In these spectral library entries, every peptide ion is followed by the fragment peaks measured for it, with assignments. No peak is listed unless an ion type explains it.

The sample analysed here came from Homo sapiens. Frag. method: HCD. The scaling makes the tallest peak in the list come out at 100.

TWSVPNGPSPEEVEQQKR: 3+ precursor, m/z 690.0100
159.091 2% (immonium W)
175.119 6% (y1)
212.102 4% (int(PN))
240.097 7% (int(EQ-18))
258.108 3% (int(EQ))
260.139 24% (a2)
269.124 4% (int(PNG))
270.124 1% (b2-18)
288.134 28% (b2)
303.212 1% (y2)
356.146 1% (int(PEE))
357.155 27% (b3-18)
375.165 11% (b3)
431.272 2% (y3)
453.209 3% (int(PNGPS))
456.224 8% (b4-18)
559.331 4% (y4)
571.792 10% (y9(2+))
615.309 2% (y10(2+))
663.833 7% (y11(2+))
683.338 1% (y12-18(2+))
688.372 5% (y5)
692.344 16% (y12(2+))
740.855 2% (y13-17(2+))
741.359 2% (y13-17(2+) 13C)
749.368 6% (y13(2+))
787.439 5% (y6)
788.888 8% (y14-18(2+))
789.382 25% (y14-17(2+))
797.892 100% (y14(2+))
847.426 5% (y15(2+))
890.944 8% (y16(2+))
916.484 4% (y7)
1045.534 2% (y8)
1142.578 16% (y9)
1229.607 2% (y10)
1326.663 5% (y11)
1383.683 5% (y12)
1497.731 1% (y13)
Assignment confidence: 99%

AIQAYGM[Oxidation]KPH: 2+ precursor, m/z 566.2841
101.071 37% (immonium Q)
136.075 14% (immonium Y)
156.076 12% (y1)
157.133 100% (a2)
172.107 10% (int(QA-28))
185.128 34% (b2)
200.102 17% (int(QA))
242.150 8% (int(IQ))
253.129 32% (y2)
313.186 54% (b3)
342.674 3% (y6-64(2+))
374.675 12% (y6(2+))
381.221 16% (y3)
384.222 24% (b4)
410.194 5% (y7(2+))
439.160 9% (int(AYGM[Oxidation]))
442.223 4% (y8-64(2+))
465.711 59% (y8-17(2+))
474.221 18% (y8(2+))
521.283 10% (y5-64)
585.279 44% (y5)
684.341 20% (y6-64)
748.341 56% (y6)
755.379 23% (y7-64)
819.378 65% (y7)
930.409 32% (y8-17)
947.435 26% (y8)
Assignment confidence: 99%